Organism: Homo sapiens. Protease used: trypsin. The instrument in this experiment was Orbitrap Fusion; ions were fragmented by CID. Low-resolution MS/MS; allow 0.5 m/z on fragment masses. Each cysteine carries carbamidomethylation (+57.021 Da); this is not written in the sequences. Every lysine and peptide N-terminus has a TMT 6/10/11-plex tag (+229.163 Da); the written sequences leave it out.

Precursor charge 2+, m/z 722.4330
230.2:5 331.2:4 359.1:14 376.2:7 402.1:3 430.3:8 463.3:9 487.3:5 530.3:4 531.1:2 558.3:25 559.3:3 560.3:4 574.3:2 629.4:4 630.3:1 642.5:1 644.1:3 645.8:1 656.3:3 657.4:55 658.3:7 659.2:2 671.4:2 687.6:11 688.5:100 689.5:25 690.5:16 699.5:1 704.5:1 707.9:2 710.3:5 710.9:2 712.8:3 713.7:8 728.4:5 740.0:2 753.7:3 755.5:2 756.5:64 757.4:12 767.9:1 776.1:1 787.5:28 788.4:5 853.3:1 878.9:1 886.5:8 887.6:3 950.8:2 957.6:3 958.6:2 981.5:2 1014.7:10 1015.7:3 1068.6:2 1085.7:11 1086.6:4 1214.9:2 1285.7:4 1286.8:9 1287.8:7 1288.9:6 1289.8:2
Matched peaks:
331.2,a1+
359.1,b1+
376.2,y1+
430.3,b2+
463.3,y2+
487.3,b3+
530.3,a4+
558.3,b4+
559.3,b4+ isotope
629.4,a5+
657.4,b5+
658.3,b5+ isotope
688.5,y4+
689.5,y4+ isotope
713.7,precursor-H2O++
728.4,a6+
756.5,b6+
757.4,b6+ isotope
787.5,y5+
788.4,y5+ isotope
886.5,y6+
887.6,y6+ isotope
957.6,y7+
958.6,y7+ isotope
1014.7,y8+
1015.7,y8+ isotope
1085.7,y9+
1086.6,y9+ isotope
ID: EAGAVVPQSK, probability 99%
Precursor error: +1.1 ppm
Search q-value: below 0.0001
Source protein: Junctophilin-1 (JPH1, Q9HDC5)
Protein positions: 522-531
Protein's organism: Homo sapiens
Measured neutral mass: 1442.851 Da
Order not shown by the fragments: P7-Q8